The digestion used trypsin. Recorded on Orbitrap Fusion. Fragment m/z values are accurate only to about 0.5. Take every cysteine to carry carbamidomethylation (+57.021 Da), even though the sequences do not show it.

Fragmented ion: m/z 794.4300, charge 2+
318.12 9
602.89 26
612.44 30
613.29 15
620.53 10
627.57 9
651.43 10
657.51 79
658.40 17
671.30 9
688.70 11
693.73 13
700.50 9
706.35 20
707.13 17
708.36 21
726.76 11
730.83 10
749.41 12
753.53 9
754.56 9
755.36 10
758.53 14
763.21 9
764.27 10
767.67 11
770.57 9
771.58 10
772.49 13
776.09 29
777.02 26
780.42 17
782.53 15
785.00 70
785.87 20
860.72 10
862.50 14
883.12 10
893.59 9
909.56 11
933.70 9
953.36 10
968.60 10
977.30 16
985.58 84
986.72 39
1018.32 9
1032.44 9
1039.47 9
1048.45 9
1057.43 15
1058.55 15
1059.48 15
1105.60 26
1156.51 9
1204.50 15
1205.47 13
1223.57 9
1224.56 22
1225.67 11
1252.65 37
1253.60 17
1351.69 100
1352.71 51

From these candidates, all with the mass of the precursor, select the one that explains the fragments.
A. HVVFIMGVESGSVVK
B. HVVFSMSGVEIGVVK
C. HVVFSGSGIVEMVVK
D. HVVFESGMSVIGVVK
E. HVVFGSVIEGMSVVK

E fits best. Looking at matched b and y ions, we get 5 for A, 4 for B, 6 for C, 4 for D and 11 for E.

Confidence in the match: 99%
Fragment ions: y13 1351.69, precursor-H2O++ 785.00, y13 M+1 1352.71, y12 1252.65, y11 1105.60, b7-H2O 708.36, y12 M+1 1253.60, y8 862.50, y7 749.41, b9 968.60, y6 620.53, y10 1048.45, b11 1156.51, b3-H2O 318.12